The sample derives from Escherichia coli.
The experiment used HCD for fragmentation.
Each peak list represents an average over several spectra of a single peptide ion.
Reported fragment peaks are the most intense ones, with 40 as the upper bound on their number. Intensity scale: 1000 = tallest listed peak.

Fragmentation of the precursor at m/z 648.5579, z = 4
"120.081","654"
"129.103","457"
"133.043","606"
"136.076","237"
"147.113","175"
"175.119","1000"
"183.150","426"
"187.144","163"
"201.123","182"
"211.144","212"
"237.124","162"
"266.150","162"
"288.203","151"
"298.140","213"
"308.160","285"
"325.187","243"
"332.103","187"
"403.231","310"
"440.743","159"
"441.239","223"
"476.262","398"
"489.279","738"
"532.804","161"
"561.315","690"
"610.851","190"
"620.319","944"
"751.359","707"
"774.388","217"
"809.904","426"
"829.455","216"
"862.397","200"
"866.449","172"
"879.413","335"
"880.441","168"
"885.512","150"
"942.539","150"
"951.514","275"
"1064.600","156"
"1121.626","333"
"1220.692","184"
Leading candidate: FHRPQTLALGVC[+57.0215]N[+0.9840]GC[+57.0215]QMMSNLR (prob. 0.99)
Chemical formula: C107H175N35O32S4
Matched intensity: 62%
Backbone bonds with an ion: 12 of 21
Protein's organism: Escherichia coli
Residues the ladder does not order: F1-R3, P4-L7, C12-C15, S19-N20
Assigned peaks:
120.081: imm(F)
133.043: imm(C(cam))
175.119: y1
288.203: y2
440.743: b7++
441.239: b3
476.262: b8++
489.279: y4
532.804: b9++
561.315: b10++
610.851: b11++
620.319: y5
751.359: y6
862.397: y7-NH3
879.413: y7
951.514: b8
1064.600: b9
1121.626: b10
1220.692: b11